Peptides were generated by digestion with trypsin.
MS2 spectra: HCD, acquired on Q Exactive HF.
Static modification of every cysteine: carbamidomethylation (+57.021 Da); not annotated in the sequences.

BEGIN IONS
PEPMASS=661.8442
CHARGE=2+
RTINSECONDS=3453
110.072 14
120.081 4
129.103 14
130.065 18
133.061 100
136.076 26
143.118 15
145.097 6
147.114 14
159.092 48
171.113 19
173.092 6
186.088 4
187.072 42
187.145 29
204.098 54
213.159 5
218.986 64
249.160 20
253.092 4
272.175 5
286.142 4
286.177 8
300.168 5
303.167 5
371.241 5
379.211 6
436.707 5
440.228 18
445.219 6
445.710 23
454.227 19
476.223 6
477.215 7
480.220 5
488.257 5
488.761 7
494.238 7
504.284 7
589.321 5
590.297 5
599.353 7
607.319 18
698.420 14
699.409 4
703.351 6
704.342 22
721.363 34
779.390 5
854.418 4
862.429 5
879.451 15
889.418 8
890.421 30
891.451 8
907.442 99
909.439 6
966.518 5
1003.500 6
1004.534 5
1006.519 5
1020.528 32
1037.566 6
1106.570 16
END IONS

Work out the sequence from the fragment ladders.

The neutral mass of the precursor (m/z 661.8442, 2+) is 1321.674 Da.

With water plus a proton (19.018) as the starting point, the y ladder from the C-terminus reads:
y1 133.061: +114.043 = N
y2 204.098: +71.037 = A
y3 303.167: +99.069 = V
From the last y ion to the intact peptide (MH+): 1019.51 = an unassigned stretch

Starting from a proton (1.007), the b series reads from the N-terminus:
b(n) 379.211: +378.204 = an unassigned stretch
b(n) 494.238: +115.027 = D
b(n) 607.319: +113.081 = L/I
b(n) 721.363: +114.044 = N
b(n) 907.442: +186.079 = W
b(n) 1020.528: +113.086 = L/I
The last b ion falls 284.14 short of MH+ minus water, which corresponds to a gap that fits F + H, or Q + R (order open)

Together the steps give <378.204>DLNWLVAN, with each open stretch written as its mass. L stands for leucine or isoleucine, which have the same mass.

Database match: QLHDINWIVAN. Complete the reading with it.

378.204 = QLH (calculated 378.202)
Calculated mass 1321.678 Da; observed 1321.674 Da.

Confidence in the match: 99%
Labelled peaks: 133.06 = y1+ | 204.10 = y2+ | 303.17 = y3+ | 379.21 = b3+ | 494.24 = b4+ | 607.32 = b5+ | 721.36 = b6+ | 907.44 = b7+ | 454.23 = b7++ | 1020.53 = b8+ | 186.09 = y2-H2O+ | 187.07 = y2-NH3+ | 286.14 = y3-NH3+ | 476.22 = b4-H2O+ | 477.22 = b4-NH3+ | 590.30 = b5-NH3+ | 703.35 = b6-H2O+ | 704.34 = b6-NH3+ | 890.42 = b7-NH3+ | 445.22 = b7-H2O++ | 445.71 = b7-NH3++ | 1003.50 = b8-NH3+ | 879.45 = a7+ | 143.12 = int. VA-CO | 171.11 = int. VA | 213.16 = int. IV | 253.09 = int. HD | 480.22 = int. HDIN | 110.07 = imm. H | 159.09 = imm. W